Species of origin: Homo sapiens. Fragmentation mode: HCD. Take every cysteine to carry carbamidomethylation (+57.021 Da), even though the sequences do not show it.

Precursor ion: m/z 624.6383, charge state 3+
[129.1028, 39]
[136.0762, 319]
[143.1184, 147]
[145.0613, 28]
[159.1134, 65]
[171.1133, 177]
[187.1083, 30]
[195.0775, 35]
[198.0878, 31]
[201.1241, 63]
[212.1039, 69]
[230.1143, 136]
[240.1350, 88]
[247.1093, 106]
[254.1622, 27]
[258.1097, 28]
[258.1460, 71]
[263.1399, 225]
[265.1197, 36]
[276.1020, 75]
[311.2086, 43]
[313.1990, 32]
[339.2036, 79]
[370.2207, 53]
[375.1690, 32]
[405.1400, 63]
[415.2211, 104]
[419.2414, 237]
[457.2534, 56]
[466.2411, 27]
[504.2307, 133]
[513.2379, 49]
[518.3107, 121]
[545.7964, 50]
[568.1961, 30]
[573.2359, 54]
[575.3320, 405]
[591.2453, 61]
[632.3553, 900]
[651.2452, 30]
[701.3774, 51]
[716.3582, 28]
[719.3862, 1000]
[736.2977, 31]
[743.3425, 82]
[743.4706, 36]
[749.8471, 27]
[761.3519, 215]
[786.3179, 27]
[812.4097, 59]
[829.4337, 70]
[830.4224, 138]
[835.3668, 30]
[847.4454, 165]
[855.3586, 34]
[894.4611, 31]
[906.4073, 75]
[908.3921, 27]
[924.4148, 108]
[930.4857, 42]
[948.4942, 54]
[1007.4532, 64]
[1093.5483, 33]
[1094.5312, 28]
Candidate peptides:
1. VASVM[+15.9949]QEYTQSGGVRPF (very high, 99%)
Molecular formula: C81H126N22O27S
Theoretical neutral mass: 1870.8883 Da
Mass error: +2.5 ppm
Explained intensity: 84%
Source protein: Proteasome subunit alpha type-2 (PSMA2, P25787)
Neutral mass: 1870.893 Da
Residues whose order the peaks leave open: V1-A2, V4-E7, P16-F17
Explained peaks: y2 at 263.1399; y3 at 419.2414; y4 at 518.3107; y5 at 575.3320; y6 at 632.3553; y7 at 719.3862; y8 at 847.4454; y9 at 948.4942; b2 at 171.1133; b3 at 258.1460; b7 at 761.3519; b8 at 924.4148; y7-H2O at 701.3774; y8-H2O at 829.4337; y8-NH3 at 830.4224; y8-H2O²⁺ at 415.2211; y9-H2O at 930.4857; y9-NH3²⁺ at 466.2411; y10-H2O at 1093.5483; y10-NH3 at 1094.5312; b3-H2O at 240.1350; b4-H2O at 339.2036; b7-H2O at 743.3425; b8-H2O at 906.4073; b9-H2O at 1007.4532; a2 at 143.1184; internal SG at 145.0613; internal SV-CO at 159.1134; internal SV at 187.1083; internal TQ-H2O at 212.1039; internal TQ at 230.1143; internal YT-H2O at 247.1093; internal RP at 254.1622; internal QE at 258.1097; internal YT at 265.1197; internal M[+15.9949]Q at 276.1020; internal GVR at 313.1990; internal GGVR at 370.2207; internal VM[+15.9949]Q at 375.1690; imm. Y at 136.0762